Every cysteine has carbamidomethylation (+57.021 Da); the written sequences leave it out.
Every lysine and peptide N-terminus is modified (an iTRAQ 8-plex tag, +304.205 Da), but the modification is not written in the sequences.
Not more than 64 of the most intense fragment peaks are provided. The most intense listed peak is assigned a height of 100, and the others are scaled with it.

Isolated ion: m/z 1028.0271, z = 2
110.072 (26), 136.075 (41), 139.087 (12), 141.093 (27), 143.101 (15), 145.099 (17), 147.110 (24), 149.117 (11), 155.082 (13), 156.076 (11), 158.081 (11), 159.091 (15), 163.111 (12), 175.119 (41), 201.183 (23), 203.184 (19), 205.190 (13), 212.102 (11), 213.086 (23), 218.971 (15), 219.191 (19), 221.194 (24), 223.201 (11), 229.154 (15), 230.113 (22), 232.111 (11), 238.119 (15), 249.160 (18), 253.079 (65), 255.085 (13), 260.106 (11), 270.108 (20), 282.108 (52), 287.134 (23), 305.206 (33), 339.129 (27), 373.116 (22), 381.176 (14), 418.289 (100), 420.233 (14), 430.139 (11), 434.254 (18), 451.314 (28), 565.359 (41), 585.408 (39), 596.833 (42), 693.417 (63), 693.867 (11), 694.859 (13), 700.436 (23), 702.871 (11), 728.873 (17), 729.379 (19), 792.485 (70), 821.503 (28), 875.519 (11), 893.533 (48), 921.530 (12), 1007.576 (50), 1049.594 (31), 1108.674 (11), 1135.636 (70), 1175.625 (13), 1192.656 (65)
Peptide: LFQVTNQGPDCVYIP (firm, 99%)
Mods: only the fixed ones; Molecular formula: C86[13C]7H143N22[15N]O27S; Monoisotopic mass: 2054.0450 Da; Mass error: -2.6 ppm; Matched intensity: 39%; Bond coverage: 9 of 14; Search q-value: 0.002; Protein's organism: Penaeus vannamei; Neutral mass: 2054.040 Da
Fragment matches: 418.289 (b1+); 792.485 (b4+); 1135.636 (b7+); 1192.656 (b8+); 693.417 (b3+); 1007.576 (b6+); 893.533 (b5+); 565.359 (b2+); 136.075 (Imm-Y); 373.116 (internal PDC); 270.108 (internal GPD); 229.154 (y2+); 1175.625 (b8-NH3+); 875.519 (b5-H2O+); 430.139 (internal GPDC)

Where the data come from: Sample source (organism): Penaeus vannamei. Sample conditions: material: hepatopancreas; treatment: white spot syndrome virus infection; time: 12 h post infection. Protein cleavage by trypsin. Acquisition was done on Q Exactive HF.